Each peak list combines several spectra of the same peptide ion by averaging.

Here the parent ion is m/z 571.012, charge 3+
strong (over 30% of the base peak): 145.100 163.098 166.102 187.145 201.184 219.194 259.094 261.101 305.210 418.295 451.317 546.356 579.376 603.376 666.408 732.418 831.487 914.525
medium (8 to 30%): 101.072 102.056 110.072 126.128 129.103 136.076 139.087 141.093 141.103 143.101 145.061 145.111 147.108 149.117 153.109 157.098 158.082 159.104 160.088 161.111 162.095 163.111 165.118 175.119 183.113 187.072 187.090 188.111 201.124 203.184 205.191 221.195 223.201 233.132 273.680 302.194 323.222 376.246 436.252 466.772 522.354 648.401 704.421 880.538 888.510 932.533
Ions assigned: 451.317 (y1) | 522.354 (y2) | 579.376 (y3) | 666.408 (y4) | 880.538 (y6) | 418.295 (b1) | 546.356 (b2) | 603.376 (b3) | 732.418 (b4) | 831.487 (b5) | 932.533 (b6) | 648.401 (y4-H2O) | 914.525 (b6-H2O) | 704.421 (a4) | 101.072 (imm Q) | 102.056 (imm E) | 305.210 (whole tag)
Interpretation: (itraq8)-LQGEVTISGAK(itraq8) (prob. 99%)
Modifications: an iTRAQ 8-plex tag on the N-terminus and an iTRAQ 8-plex tag on K11
Molecular formula: C61[13C]14H131N19[15N]2O23
Explained intensity: 41%
Cleavages seen: 10 of 10
Order not shown by the fragments: none

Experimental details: Taxonomy: Escherichia coli. Peptide fragmentation: HCD.